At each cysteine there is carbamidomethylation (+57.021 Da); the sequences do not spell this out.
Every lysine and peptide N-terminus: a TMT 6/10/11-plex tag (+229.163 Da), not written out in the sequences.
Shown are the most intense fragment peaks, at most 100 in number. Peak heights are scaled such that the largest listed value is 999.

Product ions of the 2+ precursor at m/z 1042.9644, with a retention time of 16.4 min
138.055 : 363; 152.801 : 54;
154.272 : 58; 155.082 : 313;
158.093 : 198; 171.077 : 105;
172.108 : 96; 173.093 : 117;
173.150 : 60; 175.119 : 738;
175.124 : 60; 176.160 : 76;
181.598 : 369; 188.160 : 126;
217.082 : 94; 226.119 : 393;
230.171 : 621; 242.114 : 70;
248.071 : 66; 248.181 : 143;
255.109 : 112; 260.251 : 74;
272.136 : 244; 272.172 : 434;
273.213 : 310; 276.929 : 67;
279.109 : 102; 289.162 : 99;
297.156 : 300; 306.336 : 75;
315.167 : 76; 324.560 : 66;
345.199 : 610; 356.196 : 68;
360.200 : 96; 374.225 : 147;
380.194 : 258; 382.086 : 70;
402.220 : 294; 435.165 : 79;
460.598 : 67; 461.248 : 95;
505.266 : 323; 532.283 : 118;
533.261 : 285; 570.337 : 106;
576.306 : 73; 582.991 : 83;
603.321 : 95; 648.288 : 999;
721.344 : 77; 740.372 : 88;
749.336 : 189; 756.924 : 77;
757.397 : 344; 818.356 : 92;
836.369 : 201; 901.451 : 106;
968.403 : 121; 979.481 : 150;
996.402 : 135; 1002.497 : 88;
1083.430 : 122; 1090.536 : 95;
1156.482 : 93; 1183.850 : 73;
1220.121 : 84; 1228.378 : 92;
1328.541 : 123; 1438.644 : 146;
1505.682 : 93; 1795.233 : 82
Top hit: DGMDTSCSTGSPGAATANR (0.99)
Cleavages seen: 16 of 18
From protein: Sphingosine 1-phosphate receptor 5 (S1pr5, Q9JKM5)
Taxon: Rattus norvegicus
Fragment annotation: 155.082 [int(PG)], 158.093 [y1-NH3], 173.093 [int(AT)], 175.119 [y1], 217.082 [int(DT)], 226.119 [int(PGA)], 230.171 [cleaved tag], 242.114 [int(GSP)], 248.071 [int(SC)], 272.136 [y2-NH3], 289.162 [y2], 297.156 [int(PGAA)], 315.167 [int(AATA)], 345.199 [b1], 360.200 [y3], 374.225 [a2], 402.220 [b2], 461.248 [y4], 505.266 [a3], 532.283 [y5], 533.261 [b3], 603.321 [y6], 648.288 [b4], 721.344 [a5], 740.372 [y8-NH3], 749.336 [b5], 757.397 [y8], 818.356 [b6-H2O], 836.369 [b6], 901.451 [y10], 968.403 [a7], 996.402 [b7], 1002.497 [y11], 1083.430 [b8], 1328.541 [b11]

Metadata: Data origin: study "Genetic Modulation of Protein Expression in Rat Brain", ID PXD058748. The sample was taken from Rattus norvegicus. Conditions of this sample: material: whole brain. Proteolysis was carried out with trypsin. Tandem mass spectra were obtained on Orbitrap Fusion by means of HCD fragmentation.